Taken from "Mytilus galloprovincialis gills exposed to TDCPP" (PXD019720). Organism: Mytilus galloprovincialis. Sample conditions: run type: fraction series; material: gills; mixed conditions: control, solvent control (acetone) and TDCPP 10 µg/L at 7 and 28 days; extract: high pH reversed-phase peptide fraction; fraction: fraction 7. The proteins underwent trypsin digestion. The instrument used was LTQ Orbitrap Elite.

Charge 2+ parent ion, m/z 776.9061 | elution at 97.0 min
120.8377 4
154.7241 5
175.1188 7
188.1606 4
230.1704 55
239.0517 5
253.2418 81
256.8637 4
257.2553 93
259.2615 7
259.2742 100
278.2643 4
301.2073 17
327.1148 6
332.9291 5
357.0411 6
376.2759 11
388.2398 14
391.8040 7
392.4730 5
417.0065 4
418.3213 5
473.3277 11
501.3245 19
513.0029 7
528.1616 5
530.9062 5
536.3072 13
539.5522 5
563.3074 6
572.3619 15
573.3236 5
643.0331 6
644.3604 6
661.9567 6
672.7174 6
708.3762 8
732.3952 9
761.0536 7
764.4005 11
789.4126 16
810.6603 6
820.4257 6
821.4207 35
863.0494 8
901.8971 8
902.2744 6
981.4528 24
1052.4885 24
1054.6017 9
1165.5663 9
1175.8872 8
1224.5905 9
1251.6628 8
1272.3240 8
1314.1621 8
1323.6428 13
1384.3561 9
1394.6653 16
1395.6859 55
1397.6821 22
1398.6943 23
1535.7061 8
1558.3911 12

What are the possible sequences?
  [TMT6plex]-ASLAC[Carbamidomethyl]GPMC[Carbamidomethyl]K[TMT6plex] [99%]

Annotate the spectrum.
230.1704 -> whole tag, 301.2073 -> b1, 376.2759 -> y1, 388.2398 -> b2, 473.3277 -> a3, 501.3245 -> b3, 536.3072 -> y2, 572.3619 -> b4, 732.3952 -> b5, 764.4005 -> y4, 789.4126 -> b6, 821.4207 -> y5, 981.4528 -> y6, 1052.4885 -> y7, 1165.5663 -> y8

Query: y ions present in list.
y1, y2, y4, y5, y6, y7 and y8.